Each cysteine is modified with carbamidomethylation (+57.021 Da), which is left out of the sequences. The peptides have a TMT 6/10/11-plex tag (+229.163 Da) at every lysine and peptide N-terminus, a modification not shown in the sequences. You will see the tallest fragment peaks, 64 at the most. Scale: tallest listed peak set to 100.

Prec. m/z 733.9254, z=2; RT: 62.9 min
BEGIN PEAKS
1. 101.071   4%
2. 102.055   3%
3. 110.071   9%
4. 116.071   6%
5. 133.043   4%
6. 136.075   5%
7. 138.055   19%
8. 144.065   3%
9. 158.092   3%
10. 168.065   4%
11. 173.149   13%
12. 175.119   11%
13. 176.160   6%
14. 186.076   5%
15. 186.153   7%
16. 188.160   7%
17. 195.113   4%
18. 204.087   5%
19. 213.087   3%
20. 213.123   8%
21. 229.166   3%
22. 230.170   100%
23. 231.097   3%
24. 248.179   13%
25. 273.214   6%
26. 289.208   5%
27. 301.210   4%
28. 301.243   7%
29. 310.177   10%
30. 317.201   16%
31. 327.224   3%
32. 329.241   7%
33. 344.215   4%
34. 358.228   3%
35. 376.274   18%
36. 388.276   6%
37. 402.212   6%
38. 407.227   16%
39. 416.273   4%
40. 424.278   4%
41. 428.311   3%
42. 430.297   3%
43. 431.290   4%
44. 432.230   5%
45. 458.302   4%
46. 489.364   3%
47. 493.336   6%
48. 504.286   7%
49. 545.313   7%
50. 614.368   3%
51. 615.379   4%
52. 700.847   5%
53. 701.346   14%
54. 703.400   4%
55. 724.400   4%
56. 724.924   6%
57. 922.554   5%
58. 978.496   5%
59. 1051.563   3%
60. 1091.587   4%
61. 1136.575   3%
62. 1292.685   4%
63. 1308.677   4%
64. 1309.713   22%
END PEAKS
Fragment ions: 376.274 [y1 +K], 489.364 [y2 +I], 922.554 [y7], 1051.563 [y8 +E], 317.201 [b1 +S], 416.273 [b2 +V], 545.313 [b3 +E], 978.496 [b8], 1091.587 [b9 +I], 289.208 [a1], 388.276 [a2], 724.924 [parent-H2O++], 102.055 [E immonium], 230.170 [tag ion]
ID: SVEGTSTSIK (secure, 98%)
Modifications: only the fixed ones; Chemical formula: C57[13C]8H113N13[15N]2O22; Error: -2.1 ppm; Taxon: Equus caballus; Peptide ends: one end was not made by the enzyme; Residues the ladder does not order: G4-S8

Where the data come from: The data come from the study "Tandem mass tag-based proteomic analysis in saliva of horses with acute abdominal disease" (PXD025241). Organism(s): Equus caballus. Recorded for this sample: material: saliva; mixed conditions: acute abdominal disease and healthy horses with pooled internal standard. Proteins were cut into peptides with trypsin. Data acquired on Q Exactive Plus.